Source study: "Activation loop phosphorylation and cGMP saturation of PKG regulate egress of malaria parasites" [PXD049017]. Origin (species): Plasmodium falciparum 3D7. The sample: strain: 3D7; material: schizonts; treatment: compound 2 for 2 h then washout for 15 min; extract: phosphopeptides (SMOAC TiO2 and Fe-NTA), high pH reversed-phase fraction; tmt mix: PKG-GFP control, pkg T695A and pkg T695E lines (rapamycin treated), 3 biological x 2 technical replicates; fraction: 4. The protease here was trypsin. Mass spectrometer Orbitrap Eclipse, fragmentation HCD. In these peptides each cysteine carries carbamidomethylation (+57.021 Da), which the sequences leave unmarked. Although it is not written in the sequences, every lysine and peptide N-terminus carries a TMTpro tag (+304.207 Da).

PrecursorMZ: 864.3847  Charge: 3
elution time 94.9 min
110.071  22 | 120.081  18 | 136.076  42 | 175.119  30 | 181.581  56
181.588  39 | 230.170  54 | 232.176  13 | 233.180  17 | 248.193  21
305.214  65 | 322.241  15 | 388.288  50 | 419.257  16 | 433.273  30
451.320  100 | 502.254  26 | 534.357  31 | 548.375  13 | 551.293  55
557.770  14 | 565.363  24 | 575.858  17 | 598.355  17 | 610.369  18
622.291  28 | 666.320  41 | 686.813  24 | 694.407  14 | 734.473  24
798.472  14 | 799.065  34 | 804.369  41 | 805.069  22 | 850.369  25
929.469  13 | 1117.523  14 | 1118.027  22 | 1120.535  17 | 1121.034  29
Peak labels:
| m/z | ion |
|---|---|
| 175.12 | y1 |
| 551.29 | y4 |
| 666.32 | y5 |
| 433.27 | b1 |
| 929.47 | b5 |
| 850.37 | y7-H3PO4 |
| 120.08 | imm F |
| 136.08 | imm Y |
| 305.21 | intact tag |
Ranked matches: {"QFSFDS(+79.97)KDS(+79.97)DDNYVR": 0.80, "QFS(+79.97)FDSKDS(+79.97)DDNYVR": 0.05}
Species: Plasmodium falciparum
Neutral mass: 2590.132 Da